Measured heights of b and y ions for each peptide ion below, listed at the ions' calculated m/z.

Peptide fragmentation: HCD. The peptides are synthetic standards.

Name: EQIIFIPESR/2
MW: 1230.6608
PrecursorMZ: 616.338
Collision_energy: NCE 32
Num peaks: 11
175.119 4 y1
258.108 49 b2
262.151 18 y2
371.193 18 b3
484.277 3 b4
488.246 62 y4
601.330 30 y5
631.345 2 b5
748.399 100 y6
861.483 73 y7
974.567 45 y8

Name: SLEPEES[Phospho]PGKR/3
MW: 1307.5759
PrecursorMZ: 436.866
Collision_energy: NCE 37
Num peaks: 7
175.119 83 y1
201.123 75 b2
229.148 11 y4^2
303.214 13 y2
360.235 22 y3
457.288 100 y4
490.216 11 y8^2

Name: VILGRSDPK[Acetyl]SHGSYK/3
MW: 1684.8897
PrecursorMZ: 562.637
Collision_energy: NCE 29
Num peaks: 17
147.113 3 y1
213.160 15 b2
296.148 1 y5^2
310.176 2 y2
397.208 1 y3
454.230 5 y4
473.243 23 y8^2
591.289 3 y5
678.321 7 y6
680.834 16 y12^2
688.868 2 b13^2
737.376 100 y13^2
741.425 20 b7
770.399 2 b14^2
793.918 22 y14^2
848.426 1 y7
945.479 8 y8

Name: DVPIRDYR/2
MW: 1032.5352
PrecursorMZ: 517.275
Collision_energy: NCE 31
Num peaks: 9
175.119 9 y1
215.103 2 b2
338.182 100 y2
410.227 12 y6^2
459.761 54 y7^2
581.341 15 b5
696.367 56 b6
819.447 2 y6
859.431 1 b7

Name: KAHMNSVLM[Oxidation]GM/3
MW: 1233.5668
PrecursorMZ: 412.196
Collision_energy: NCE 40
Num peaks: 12
150.058 100 y1
200.139 6 b2
207.080 33 y2
335.160 20 b6^2
337.198 13 b3
384.695 22 b7^2
441.237 5 b8^2
468.239 6 b4
582.282 6 b5
669.314 24 b6
768.382 27 b7
881.466 6 b8

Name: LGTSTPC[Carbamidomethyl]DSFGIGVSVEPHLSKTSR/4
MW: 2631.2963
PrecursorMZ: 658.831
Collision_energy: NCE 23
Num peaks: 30
171.113 2 b2
272.160 2 b3
414.226 3 y11^3
447.249 3 y12^3
460.240 8 b5
463.264 9 y8^2
466.256 4 y13^3
503.951 4 y14^3
522.958 2 y15^3
527.786 5 y9^2
571.981 1 y16^3
577.320 13 y10^2
578.326 4 y5
620.836 57 y11^2
670.370 21 y12^2
698.881 100 y13^2
725.028 22 y20^3
755.423 6 y14^2
758.711 2 y21^3
783.934 20 y15^2
832.351 2 b8
857.468 2 y16^2
900.984 2 y17^2
919.383 3 b9
925.521 4 y8
958.497 1 y18^2
1066.451 2 b10
1123.472 16 b11
1236.557 2 b12
1293.578 3 b13

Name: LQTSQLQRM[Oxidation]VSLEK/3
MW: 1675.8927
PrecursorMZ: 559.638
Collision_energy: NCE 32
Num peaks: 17
147.113 15 y1
242.150 29 b2
276.155 11 y2
343.198 3 b3
389.239 3 y3
439.742 2 y7^2
476.271 8 y4
503.771 5 y8^2
560.313 21 y9^2
575.340 1 y5
624.342 5 y10^2
667.858 16 y11^2
718.382 100 y12^2
765.901 1 b13^2
782.412 20 y13^2
878.476 1 y7
1006.535 1 y8

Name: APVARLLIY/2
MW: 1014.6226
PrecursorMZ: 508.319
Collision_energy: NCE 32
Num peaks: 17
169.097 33 b2
182.081 100 y1
268.166 8 b3
295.165 31 y2
304.698 9 b6^2
361.240 32 b7^2
417.782 6 b8^2
424.274 3 y7^2
472.800 49 y8^2
495.304 9 b5
608.388 18 b6
677.434 6 y5
721.472 86 b7
748.472 50 y6
834.556 52 b8
847.540 71 y7
944.593 13 y8

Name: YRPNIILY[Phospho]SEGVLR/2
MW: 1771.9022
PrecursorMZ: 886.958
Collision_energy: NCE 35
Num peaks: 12
175.119 100 y1
288.203 13 y2
320.172 78 b2
444.293 37 y4
531.267 10 b4
644.352 13 b5
757.436 17 b6
903.397 12 y7
1016.481 45 y8
1129.565 40 y9
1453.745 67 y12
1485.714 15 b12

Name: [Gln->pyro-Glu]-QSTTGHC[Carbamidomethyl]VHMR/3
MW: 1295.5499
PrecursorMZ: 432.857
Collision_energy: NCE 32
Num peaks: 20
175.119 23 y1
199.071 9 b2
222.113 11 y3^2
271.647 2 y4^2
300.119 3 b3
306.159 34 y2
351.662 14 y5^2
420.192 89 y6^2
443.218 58 y3
448.703 100 y7^2
499.226 69 y8^2
542.287 38 y4
549.750 15 y9^2
593.266 3 y10^2
595.247 2 b6
702.317 97 y5
755.278 3 b7
839.376 4 y6
854.346 2 b8
896.398 6 y7

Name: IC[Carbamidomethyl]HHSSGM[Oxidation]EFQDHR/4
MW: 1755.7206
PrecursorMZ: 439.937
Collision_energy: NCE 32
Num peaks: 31
156.593 7 y2^2
175.119 21 y1
214.106 2 y3^2
274.122 4 b2
274.624 2 b4^2
278.135 2 y4^2
312.178 100 y2
318.140 2 b5^2
351.670 7 y5^2
361.656 2 b6^2
390.166 14 b7^2
411.181 6 b3
416.191 2 y6^2
427.205 20 y3
449.523 1 y11^3
463.684 18 b8^2
489.709 1 y7^2
495.209 2 y12^3
518.219 1 y8^2
528.205 11 b9^2
548.240 2 b4
548.553 4 y13^3
555.263 31 y4
561.735 2 y9^2
605.251 2 y10^2
635.272 1 b5
673.781 3 y11^2
702.332 14 y5
779.325 2 b7
831.374 6 y6
926.361 2 b8

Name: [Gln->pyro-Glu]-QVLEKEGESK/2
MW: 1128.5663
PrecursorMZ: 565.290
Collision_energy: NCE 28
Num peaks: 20
147.113 29 y1
211.108 6 b2
234.145 100 y2
324.192 42 b3
339.177 9 y6^2
363.187 3 y3
403.698 22 y7^2
420.209 40 y4
453.234 9 b4
460.240 77 y8^2
509.774 3 y9^2
549.251 59 y5
581.329 4 b5
677.346 82 y6
710.372 23 b6
767.393 6 b7
806.389 56 y7
896.436 34 b8
919.473 12 y8
983.468 10 b9

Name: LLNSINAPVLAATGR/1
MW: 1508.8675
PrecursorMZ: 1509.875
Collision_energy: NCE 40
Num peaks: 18
175.119 100 y1
227.175 94 b2
232.140 43 y2
333.188 28 y3
341.218 84 b3
404.225 51 y4
428.250 99 b4
475.262 54 y5
541.334 16 b5
588.346 46 y6
655.377 18 b6
687.415 13 y7
726.414 45 b7
784.468 95 y8
855.505 59 y9
969.548 24 y10
1082.632 21 y11
1169.664 23 y12